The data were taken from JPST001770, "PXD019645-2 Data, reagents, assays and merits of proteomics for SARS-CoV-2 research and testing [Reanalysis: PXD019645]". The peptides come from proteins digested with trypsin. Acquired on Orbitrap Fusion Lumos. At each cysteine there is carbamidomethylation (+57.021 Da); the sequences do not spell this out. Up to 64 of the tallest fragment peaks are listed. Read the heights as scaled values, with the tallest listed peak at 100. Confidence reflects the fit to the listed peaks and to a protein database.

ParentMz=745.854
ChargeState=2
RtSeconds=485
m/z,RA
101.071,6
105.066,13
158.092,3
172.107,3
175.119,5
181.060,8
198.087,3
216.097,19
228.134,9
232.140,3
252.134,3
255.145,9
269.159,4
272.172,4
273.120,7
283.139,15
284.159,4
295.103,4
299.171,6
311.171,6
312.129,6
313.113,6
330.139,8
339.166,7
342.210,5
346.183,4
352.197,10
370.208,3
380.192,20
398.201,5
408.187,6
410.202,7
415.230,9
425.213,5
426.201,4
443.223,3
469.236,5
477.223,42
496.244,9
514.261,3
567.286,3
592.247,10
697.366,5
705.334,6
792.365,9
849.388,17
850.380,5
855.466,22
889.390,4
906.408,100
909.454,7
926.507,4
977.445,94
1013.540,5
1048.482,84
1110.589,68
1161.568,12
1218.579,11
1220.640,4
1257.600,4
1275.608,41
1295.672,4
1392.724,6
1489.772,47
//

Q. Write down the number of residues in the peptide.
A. Residue count: 16.

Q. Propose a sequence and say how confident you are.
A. {"SQGGLAAGGSLDMNGR": 0.99}

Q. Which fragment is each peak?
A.
- 175.119: y1
- 232.140: y2
- 346.183: y3
- 477.223: y4
- 592.247: y5
- 705.334: y6
- 792.365: y7
- 849.388: y8
- 906.408: y9
- 977.445: y10
- 1048.482: y11
- 1161.568: y12
- 1218.579: y13
- 1275.608: y14
- 216.097: b2
- 273.120: b3
- 330.139: b4
- 443.223: b5
- 514.261: b6
- 158.092: y1-NH3
- 1257.600: y14-H2O
- 198.087: b2-H2O
- 312.129: b4-H2O
- 313.113: b4-NH3
- 425.213: b5-H2O
- 426.201: b5-NH3
- 567.286: b7-H2O
- 415.230: a5
- 228.134: internal GGL
- 299.171: internal GGLA
- 101.071: Q immonium

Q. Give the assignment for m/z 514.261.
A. The signal at m/z 514.261 is annotated b6: the first 6 residues (SQGGLA), charge 1+.

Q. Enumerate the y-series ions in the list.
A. y1, y2, y3, y4, y5, y6, y7, y8, y9, y10, y11, y12, y13 and y14.

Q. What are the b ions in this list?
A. b2, b3, b4, b5 and b6.

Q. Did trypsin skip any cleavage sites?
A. Missed sites: 0.